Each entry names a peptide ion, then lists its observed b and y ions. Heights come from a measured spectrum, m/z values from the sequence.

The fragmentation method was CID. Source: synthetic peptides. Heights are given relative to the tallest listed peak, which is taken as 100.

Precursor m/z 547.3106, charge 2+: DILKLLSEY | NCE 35
| 182.081 | 19 | y(1);
| 229.118 | 19 | b(2);
| 311.124 | 3 | y(2);
| 342.202 | 12 | b(3);
| 392.252 | 3 | b(7)++;
| 398.156 | 70 | y(3);
| 433.255 | 4 | y(7)++;
| 456.774 | 7 | b(8)++;
| 470.297 | 6 | b(4);
| 489.797 | 2 | y(8)++;
| 511.240 | 6 | y(4);
| 583.381 | 6 | b(5);
| 624.324 | 9 | y(5);
| 696.465 | 100 | b(6);
| 752.419 | 15 | y(6);
| 783.497 | 8 | b(7);
| 865.503 | 60 | y(7);
| 912.540 | 37 | b(8)

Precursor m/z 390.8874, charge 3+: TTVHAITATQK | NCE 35
| 147.113 | 4 | y(1);
| 203.103 | 19 | b(2);
| 274.656 | 11 | y(5)++;
| 275.171 | 2 | y(2);
| 312.179 | 11 | b(6)++;
| 331.198 | 6 | y(6)++;
| 362.703 | 4 | b(7)++;
| 366.716 | 4 | y(7)++;
| 376.219 | 11 | y(3);
| 435.246 | 4 | y(8)++;
| 439.230 | 4 | b(4);
| 447.256 | 15 | y(4);
| 448.745 | 2 | b(9)++;
| 484.780 | 100 | y(9)++;
| 510.267 | 4 | b(5);
| 512.775 | 4 | b(10)++;
| 535.304 | 34 | y(10)++;
| 548.304 | 40 | y(5);
| 623.351 | 4 | b(6);
| 661.388 | 2 | y(6);
| 732.425 | 4 | y(7)

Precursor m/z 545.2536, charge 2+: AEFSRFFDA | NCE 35
| 201.087 | 19 | b(2);
| 205.082 | 52 | y(2);
| 328.164 | 1 | y(5)++;
| 348.155 | 5 | b(3);
| 352.150 | 8 | y(3);
| 371.680 | 2 | y(6)++;
| 435.187 | 3 | b(4);
| 443.216 | 14 | b(7)++;
| 445.214 | 30 | y(7)++;
| 499.219 | 12 | y(4);
| 500.730 | 100 | b(8)++;
| 509.735 | 9 | y(8)++;
| 591.289 | 15 | b(5);
| 655.320 | 6 | y(5);
| 738.357 | 26 | b(6);
| 742.352 | 12 | y(6);
| 885.425 | 53 | b(7);
| 889.420 | 42 | y(7);
| 1000.452 | 3 | b(8)

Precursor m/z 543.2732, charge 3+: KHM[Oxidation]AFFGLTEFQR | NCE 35
| 175.119 | 5 | y(1);
| 225.627 | 1 | y(3)++;
| 266.161 | 3 | b(2);
| 303.178 | 8 | y(2);
| 316.155 | 6 | b(5)++;
| 340.672 | 24 | y(5)++;
| 389.689 | 33 | b(6)++;
| 397.214 | 7 | y(6)++;
| 413.197 | 4 | b(3);
| 418.200 | 15 | b(7)++;
| 425.725 | 2 | y(7)++;
| 450.246 | 68 | y(3);
| 474.742 | 91 | b(8)++;
| 484.234 | 6 | b(4);
| 499.259 | 13 | y(8)++;
| 525.266 | 54 | b(9)++;
| 572.793 | 3 | y(9)++;
| 579.289 | 63 | y(4);
| 589.787 | 64 | b(10)++;
| 608.311 | 1 | y(10)++;
| 631.302 | 12 | b(5);
| 663.321 | 10 | b(11)++;
| 680.336 | 100 | y(5);
| 681.829 | 37 | y(11)++;
| 727.350 | 19 | b(12)++;
| 750.359 | 7 | y(12)++;
| 778.370 | 15 | b(6);
| 793.420 | 8 | y(6);
| 835.392 | 14 | b(7);
| 850.442 | 19 | y(7);
| 948.476 | 18 | b(8);
| 997.510 | 3 | y(8);
| 1049.524 | 2 | b(9)

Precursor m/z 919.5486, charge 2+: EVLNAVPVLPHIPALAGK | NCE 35
| 508.816 | 8 | y(10)++;
| 527.282 | 6 | b(5);
| 556.345 | 8 | y(6);
| 606.877 | 4 | y(12)++;
| 626.351 | 9 | b(6);
| 656.411 | 2 | y(13)++;
| 669.429 | 1 | y(7);
| 748.951 | 2 | y(15)++;
| 805.493 | 5 | y(16)++;
| 806.488 | 2 | y(8);
| 855.027 | 2 | y(17)++;
| 903.541 | 15 | y(9);
| 935.556 | 1 | b(9);
| 1016.625 | 5 | y(10);
| 1115.693 | 1 | y(11);
| 1212.746 | 100 | y(12);
| 1282.752 | 9 | b(12);
| 1311.815 | 7 | y(13);
| 1382.852 | 1 | y(14);
| 1563.926 | 1 | b(15);
| 1634.963 | 1 | b(16)

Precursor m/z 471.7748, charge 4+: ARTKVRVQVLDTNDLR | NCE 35
| 175.119 | 7 | y(1);
| 228.146 | 4 | b(2);
| 229.148 | 2 | b(4)++;
| 259.140 | 5 | y(4)++;
| 288.203 | 54 | y(2);
| 309.664 | 21 | y(5)++;
| 346.889 | 20 | b(9)+++;
| 367.177 | 7 | y(6)++;
| 384.584 | 100 | b(10)+++;
| 403.230 | 54 | y(3);
| 406.267 | 4 | b(7)++;
| 422.926 | 96 | b(11)+++;
| 443.581 | 9 | y(11)+++;
| 457.288 | 86 | b(4);
| 494.623 | 27 | b(13)+++;
| 517.273 | 34 | y(4);
| 519.830 | 61 | b(9)++;
| 532.965 | 64 | b(14)+++;
| 537.283 | 9 | y(9)++;
| 552.985 | 7 | y(14)+++;
| 556.357 | 4 | b(5);
| 570.660 | 7 | b(15)+++;
| 576.372 | 36 | b(10)++;
| 586.817 | 12 | y(10)++;
| 605.018 | 32 | y(15)+++;
| 618.321 | 23 | y(5);
| 633.886 | 57 | b(11)++;
| 684.410 | 21 | b(12)++;
| 733.348 | 52 | y(6);
| 741.431 | 4 | b(13)++;
| 828.973 | 4 | y(14)++

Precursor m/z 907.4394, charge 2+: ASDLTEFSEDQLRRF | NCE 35
| 322.187 | 3 | y(2);
| 488.235 | 1 | b(5);
| 525.770 | 5 | y(8)++;
| 591.373 | 1 | y(4);
| 599.304 | 17 | y(9)++;
| 617.278 | 2 | b(6);
| 663.826 | 2 | y(10)++;
| 714.349 | 3 | y(11)++;
| 719.431 | 43 | y(5);
| 764.346 | 4 | b(7);
| 770.891 | 100 | y(12)++;
| 824.900 | 26 | b(14)++;
| 828.405 | 10 | y(13)++;
| 834.458 | 13 | y(6);
| 851.378 | 2 | b(8);
| 871.921 | 1 | y(14)++;
| 963.501 | 2 | y(7);
| 1050.533 | 1 | y(8);
| 1095.448 | 9 | b(10);
| 1197.601 | 1 | y(9);
| 1492.691 | 2 | b(13)

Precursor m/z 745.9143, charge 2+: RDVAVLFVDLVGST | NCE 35
| 363.187 | 7 | y(4);
| 371.204 | 3 | b(3);
| 401.235 | 5 | b(7)++;
| 442.241 | 7 | b(4);
| 450.769 | 5 | b(8)++;
| 476.271 | 5 | y(5);
| 508.282 | 13 | b(9)++;
| 541.309 | 43 | b(5);
| 564.824 | 75 | b(10)++;
| 591.298 | 20 | y(6);
| 614.358 | 100 | b(11)++;
| 642.869 | 30 | b(12)++;
| 654.393 | 51 | b(6);
| 686.385 | 92 | b(13)++;
| 690.367 | 33 | y(7);
| 801.462 | 42 | b(7);
| 837.435 | 29 | y(8);
| 900.530 | 49 | b(8);
| 950.519 | 32 | y(9);
| 1015.557 | 25 | b(9);
| 1049.588 | 4 | y(10);
| 1120.625 | 3 | y(11);
| 1128.641 | 33 | b(10);
| 1227.710 | 32 | b(11);
| 1284.731 | 16 | b(12);
| 1371.763 | 3 | b(13)

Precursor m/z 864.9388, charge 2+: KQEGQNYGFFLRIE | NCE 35
| 257.161 | 1 | b(2);
| 261.145 | 2 | y(2);
| 386.203 | 5 | b(3);
| 417.246 | 18 | y(3);
| 424.698 | 5 | b(7)++;
| 441.248 | 6 | y(7)++;
| 443.225 | 5 | b(4);
| 453.209 | 4 | b(8)++;
| 522.779 | 5 | y(8)++;
| 526.743 | 5 | b(9)++;
| 530.330 | 17 | y(4);
| 571.283 | 8 | b(5);
| 579.801 | 1 | y(9)++;
| 600.278 | 5 | b(10)++;
| 643.830 | 5 | y(10)++;
| 656.820 | 5 | b(11)++;
| 672.341 | 12 | y(11)++;
| 677.398 | 39 | y(5);
| 685.326 | 8 | b(6);
| 734.870 | 45 | b(12)++;
| 736.862 | 12 | y(12)++;
| 791.412 | 100 | b(13)++;
| 800.891 | 39 | y(13)++;
| 824.466 | 23 | y(6);
| 848.390 | 24 | b(7);
| 881.488 | 43 | y(7);
| 905.411 | 4 | b(8);
| 1044.551 | 31 | y(8);
| 1052.480 | 13 | b(9);
| 1158.594 | 28 | y(9);
| 1199.548 | 6 | b(10);
| 1286.653 | 6 | y(10);
| 1312.632 | 10 | b(11);
| 1343.674 | 35 | y(11);
| 1468.733 | 2 | b(12);
| 1472.717 | 30 | y(12);
| 1600.775 | 11 | y(13)

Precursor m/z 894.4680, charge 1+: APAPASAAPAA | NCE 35
| 408.224 | 1 | b(5);
| 495.256 | 8 | b(6);
| 566.293 | 15 | b(7);
| 637.330 | 100 | b(8);
| 726.378 | 3 | y(9);
| 734.383 | 6 | b(9);
| 805.420 | 18 | b(10);
| 823.431 | 3 | y(10)